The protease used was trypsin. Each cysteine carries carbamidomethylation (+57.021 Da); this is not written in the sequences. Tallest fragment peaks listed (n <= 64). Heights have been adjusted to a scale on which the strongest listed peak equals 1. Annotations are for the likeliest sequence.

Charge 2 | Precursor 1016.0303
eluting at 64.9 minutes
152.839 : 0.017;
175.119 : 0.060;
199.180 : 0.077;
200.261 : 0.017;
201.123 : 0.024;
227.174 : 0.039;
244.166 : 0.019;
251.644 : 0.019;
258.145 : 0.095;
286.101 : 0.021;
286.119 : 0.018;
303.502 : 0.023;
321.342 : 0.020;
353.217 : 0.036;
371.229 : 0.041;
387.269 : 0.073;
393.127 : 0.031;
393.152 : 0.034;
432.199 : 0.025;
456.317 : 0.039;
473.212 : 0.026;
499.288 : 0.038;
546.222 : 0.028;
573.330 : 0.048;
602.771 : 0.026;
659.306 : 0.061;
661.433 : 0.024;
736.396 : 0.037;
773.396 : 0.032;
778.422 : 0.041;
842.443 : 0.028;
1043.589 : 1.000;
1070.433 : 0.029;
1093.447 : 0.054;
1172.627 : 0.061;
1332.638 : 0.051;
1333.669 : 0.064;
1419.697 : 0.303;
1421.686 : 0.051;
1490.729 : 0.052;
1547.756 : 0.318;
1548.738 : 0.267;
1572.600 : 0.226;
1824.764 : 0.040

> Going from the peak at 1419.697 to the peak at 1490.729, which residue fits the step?
That is a gap of 71.032, so it matches alanine (A) (residue mass 71.037).

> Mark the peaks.
175.12 -> y(1) | 199.18 -> a(2) | 201.12 -> int IS | 227.17 -> b(2) | 258.15 -> int ISG | 353.22 -> b(4)-H2O | 371.23 -> b(4) | 387.27 -> y(3) | 573.33 -> y(5) | 736.40 -> y(6) | 1043.59 -> y(9) | 1172.63 -> y(10) | 1332.64 -> y(11) | 1419.70 -> y(12) | 1490.73 -> y(13) | 1547.76 -> y(14)

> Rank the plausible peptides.
LISGIGASCEPPLYADIVR
Certainty: 0.99

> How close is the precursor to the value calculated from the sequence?
The m/z calculates to 1016.0326, so the error is -2.3 ppm.

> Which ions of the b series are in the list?
b2 and b4.

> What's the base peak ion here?
The signal at m/z 1043.589 is annotated y(9): the last 9 residues (PPLYADIVR), charge 1+.

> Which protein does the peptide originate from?
Putative drug transporter (A0A3Q0KMY9), residues 182 to 200.